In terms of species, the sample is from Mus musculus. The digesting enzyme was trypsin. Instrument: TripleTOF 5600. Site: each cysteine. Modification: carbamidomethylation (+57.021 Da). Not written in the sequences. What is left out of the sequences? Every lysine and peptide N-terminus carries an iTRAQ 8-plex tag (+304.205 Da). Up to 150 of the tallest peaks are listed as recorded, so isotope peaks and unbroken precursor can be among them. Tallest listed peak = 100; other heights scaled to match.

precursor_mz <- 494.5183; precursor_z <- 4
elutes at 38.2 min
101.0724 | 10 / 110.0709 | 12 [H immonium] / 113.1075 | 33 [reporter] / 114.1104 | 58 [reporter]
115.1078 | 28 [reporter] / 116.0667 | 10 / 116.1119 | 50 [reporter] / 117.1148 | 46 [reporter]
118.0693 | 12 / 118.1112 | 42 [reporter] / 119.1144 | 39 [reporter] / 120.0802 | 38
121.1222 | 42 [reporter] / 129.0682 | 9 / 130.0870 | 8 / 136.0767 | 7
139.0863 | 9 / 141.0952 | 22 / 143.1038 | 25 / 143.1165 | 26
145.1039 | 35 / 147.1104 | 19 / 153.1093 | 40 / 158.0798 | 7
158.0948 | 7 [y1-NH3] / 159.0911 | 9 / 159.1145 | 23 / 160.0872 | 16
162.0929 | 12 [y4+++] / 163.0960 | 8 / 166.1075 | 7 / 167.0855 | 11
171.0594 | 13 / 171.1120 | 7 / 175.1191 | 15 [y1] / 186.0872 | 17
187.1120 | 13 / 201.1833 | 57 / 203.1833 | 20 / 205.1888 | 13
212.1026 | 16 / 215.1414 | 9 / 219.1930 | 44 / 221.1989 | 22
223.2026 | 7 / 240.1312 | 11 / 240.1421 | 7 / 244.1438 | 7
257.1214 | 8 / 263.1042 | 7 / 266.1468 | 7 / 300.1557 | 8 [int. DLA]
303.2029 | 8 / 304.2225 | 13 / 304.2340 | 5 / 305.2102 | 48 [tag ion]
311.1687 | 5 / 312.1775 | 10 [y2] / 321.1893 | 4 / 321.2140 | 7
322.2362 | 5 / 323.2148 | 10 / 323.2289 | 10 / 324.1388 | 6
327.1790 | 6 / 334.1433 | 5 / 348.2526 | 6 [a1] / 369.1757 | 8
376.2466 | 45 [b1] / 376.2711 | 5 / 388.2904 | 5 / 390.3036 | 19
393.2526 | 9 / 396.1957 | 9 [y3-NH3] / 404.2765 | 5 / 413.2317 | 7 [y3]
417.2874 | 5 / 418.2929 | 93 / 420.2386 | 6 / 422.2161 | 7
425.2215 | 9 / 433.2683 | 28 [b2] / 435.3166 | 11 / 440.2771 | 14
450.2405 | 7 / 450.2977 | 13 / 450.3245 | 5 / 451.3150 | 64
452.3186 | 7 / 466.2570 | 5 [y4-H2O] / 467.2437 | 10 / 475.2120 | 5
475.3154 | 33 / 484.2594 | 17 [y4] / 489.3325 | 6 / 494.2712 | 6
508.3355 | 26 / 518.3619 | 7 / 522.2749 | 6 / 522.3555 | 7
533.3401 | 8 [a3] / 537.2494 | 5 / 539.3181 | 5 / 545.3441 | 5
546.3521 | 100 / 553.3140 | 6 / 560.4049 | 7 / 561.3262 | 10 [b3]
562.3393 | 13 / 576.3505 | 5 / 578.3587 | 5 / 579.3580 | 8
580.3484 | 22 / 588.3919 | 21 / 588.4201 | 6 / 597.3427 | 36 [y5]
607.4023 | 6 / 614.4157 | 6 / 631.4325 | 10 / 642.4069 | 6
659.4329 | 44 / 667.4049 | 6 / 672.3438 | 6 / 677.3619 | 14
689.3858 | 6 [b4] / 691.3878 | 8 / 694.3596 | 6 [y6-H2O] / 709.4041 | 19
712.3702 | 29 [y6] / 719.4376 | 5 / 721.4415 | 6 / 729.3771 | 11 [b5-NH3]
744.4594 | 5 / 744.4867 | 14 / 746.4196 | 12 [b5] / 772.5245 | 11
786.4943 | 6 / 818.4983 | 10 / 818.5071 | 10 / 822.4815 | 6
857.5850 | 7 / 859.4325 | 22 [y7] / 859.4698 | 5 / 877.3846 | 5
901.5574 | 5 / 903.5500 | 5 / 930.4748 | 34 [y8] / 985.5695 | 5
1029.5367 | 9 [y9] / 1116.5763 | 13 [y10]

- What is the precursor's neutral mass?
  First m/z − 1.00728, then × 4: 1974.044 Da.

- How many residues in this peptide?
  16 residues long.

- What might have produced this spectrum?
  AGQQGLSVAFDLATHR
Assignment confidence: confident, 99%